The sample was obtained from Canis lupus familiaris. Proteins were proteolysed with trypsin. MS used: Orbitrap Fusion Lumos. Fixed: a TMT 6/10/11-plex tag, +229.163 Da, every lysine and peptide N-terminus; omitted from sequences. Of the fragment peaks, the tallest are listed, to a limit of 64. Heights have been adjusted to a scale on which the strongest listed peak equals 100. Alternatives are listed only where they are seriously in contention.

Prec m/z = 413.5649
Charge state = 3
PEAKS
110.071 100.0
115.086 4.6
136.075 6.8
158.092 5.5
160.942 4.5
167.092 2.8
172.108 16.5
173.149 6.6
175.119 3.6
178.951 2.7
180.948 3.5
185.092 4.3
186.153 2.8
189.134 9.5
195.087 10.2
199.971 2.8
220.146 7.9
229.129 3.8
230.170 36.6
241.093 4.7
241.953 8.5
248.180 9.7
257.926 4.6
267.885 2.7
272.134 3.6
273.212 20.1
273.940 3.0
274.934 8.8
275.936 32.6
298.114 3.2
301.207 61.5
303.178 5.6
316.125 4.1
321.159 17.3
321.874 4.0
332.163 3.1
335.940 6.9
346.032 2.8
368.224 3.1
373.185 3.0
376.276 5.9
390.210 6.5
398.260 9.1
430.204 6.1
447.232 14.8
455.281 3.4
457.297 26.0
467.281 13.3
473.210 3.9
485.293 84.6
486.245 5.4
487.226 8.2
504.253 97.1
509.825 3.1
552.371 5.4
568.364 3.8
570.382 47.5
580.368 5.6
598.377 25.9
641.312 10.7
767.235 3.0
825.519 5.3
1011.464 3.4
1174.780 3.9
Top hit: APSIHGGSGGR[Methyl]
P(correct): 0.90
Other contenders: none close
Modified residues: methylation on R11 | Theoretical neutral mass: 1237.6730 Da | Precursor error: -0.1 ppm | Backbone bonds with an ion: 9 of 10 | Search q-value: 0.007 | Observed mass: 1237.673 Da | Order not shown by the fragments: none
Annotation: imm(H) at 110.071, int HG-CO at 167.092, y1-NH3+ at 172.108, int PS at 185.092, y1+ at 189.134, int HG at 195.087, y2-NH3+ at 229.129, whole tag at 230.170, a1+ at 273.212, b1+ at 301.207, y3+ at 303.178, y7++ at 321.159, b5++ at 368.224, y4-NH3+ at 373.185, y4+ at 390.210, b2+ at 398.260, y5-NH3+ at 430.204, y5+ at 447.232, a3+ at 457.297, b3-H2O+ at 467.281, b3+ at 485.293, y6-H2O+ at 486.245, y6-NH3+ at 487.226, y6+ at 504.253, a4+ at 570.382, b4-H2O+ at 580.368, b4+ at 598.377, y7+ at 641.312